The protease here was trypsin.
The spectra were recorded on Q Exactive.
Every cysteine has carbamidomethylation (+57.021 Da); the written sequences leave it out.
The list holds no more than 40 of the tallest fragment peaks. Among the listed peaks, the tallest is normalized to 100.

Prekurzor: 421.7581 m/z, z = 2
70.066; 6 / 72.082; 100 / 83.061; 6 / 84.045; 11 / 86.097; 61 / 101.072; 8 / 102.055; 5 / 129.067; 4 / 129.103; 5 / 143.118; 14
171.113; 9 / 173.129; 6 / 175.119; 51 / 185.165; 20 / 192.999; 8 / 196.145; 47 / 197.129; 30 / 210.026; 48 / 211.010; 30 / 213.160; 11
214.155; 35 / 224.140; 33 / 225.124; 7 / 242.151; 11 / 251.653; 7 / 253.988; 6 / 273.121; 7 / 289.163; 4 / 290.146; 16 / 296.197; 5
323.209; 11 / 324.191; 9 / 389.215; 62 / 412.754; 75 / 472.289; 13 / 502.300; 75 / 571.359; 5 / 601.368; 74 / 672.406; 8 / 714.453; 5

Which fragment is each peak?
175.119 y1, 290.146 y2, 389.215 y3, 502.300 y4, 251.653 y4++, 601.368 y5, 714.453 y6, 242.151 b2, 273.121 y2-NH3, 224.140 b2-H2O, 225.124 b2-NH3, 323.209 b3-H2O, 324.191 b3-NH3, 101.072 a1, 214.155 a2, 412.754 precursor-H2O++, 185.165 int. LV-CO, 213.160 int. LV, 72.082 imm V, 84.045 imm Q-NH3, 86.097 imm L/I

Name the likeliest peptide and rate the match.
  QLVIVDR | 99%

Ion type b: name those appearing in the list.
b2.

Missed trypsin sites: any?
Count: 0.

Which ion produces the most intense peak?
m/z 72.082 is identified as imm V, representing the immonium ion of valine.